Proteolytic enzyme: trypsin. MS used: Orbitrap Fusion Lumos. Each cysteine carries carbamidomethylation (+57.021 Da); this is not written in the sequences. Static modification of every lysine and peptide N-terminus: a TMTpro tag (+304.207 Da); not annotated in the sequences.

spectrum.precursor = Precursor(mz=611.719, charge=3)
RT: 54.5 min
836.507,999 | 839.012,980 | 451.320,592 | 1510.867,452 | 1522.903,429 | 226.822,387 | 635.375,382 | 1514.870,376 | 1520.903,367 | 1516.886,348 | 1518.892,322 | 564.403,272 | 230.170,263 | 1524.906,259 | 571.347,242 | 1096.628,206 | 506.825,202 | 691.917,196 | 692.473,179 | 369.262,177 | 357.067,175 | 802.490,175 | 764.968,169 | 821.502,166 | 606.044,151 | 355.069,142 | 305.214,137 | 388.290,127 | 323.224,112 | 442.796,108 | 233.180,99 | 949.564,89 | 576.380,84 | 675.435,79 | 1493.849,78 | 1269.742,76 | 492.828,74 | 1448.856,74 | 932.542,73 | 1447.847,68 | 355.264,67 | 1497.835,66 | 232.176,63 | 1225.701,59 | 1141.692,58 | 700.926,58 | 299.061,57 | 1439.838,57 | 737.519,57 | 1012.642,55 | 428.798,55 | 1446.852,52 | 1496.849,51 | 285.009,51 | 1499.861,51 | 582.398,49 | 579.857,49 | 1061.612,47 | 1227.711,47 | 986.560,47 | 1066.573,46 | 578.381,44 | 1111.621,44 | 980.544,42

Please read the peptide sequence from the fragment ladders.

For precursor m/z 611.719 and charge 3+: neutral mass 1832.135 Da.

y ions: C-terminus first, starting mass water plus a proton (19.018):
y1 451.320: +432.302 = K(+304.21)
y2 564.403: +113.083 = L/I
y4 821.502: +257.099 = a gap, perhaps A + W, or C(+57.02) + P, or E + Q
y5 949.564: +128.062 = Q
y6 1096.628: +147.064 = F
Remainder from the last y ion to MH+: 736.51 = K(+304.21) with the terminal +304.21

b series, N-terminal end first, starting from the mass of a proton (1.007):
b1 737.519: +736.512 = K(+304.21) with the terminal +304.21
b3 1012.642: +275.123 = a gap, perhaps F + Q
b4 1141.692: +129.050 = E
b5 1269.742: +128.050 = Q
From the end of the b ladder to the whole peptide (MH+, less water): 545.39 = a gap, perhaps K(+304.21) + L/I

The peptide that matches is KFQEQLK, with a calculated mass of 1832.134 Da. Note that the steps do not separate L from I.

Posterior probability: 0.99
Ions assigned: 451.32 -> y1 | 635.38 -> b5(2+) | 564.40 -> y2 | 571.35 -> b4(2+) | 1096.63 -> y6 | 506.83 -> b3(2+) | 691.92 -> b6(2+) | 369.26 -> b1(2+) | 821.50 -> y4 | 606.04 -> p-NH3(3+) | 305.21 -> cleaved tag | 442.80 -> b2(2+) | 949.56 -> y5 | 675.44 -> y3-NH3 | 1269.74 -> b5 | 932.54 -> y5-NH3 | 1141.69 -> b4 | 737.52 -> b1 | 1012.64 -> b3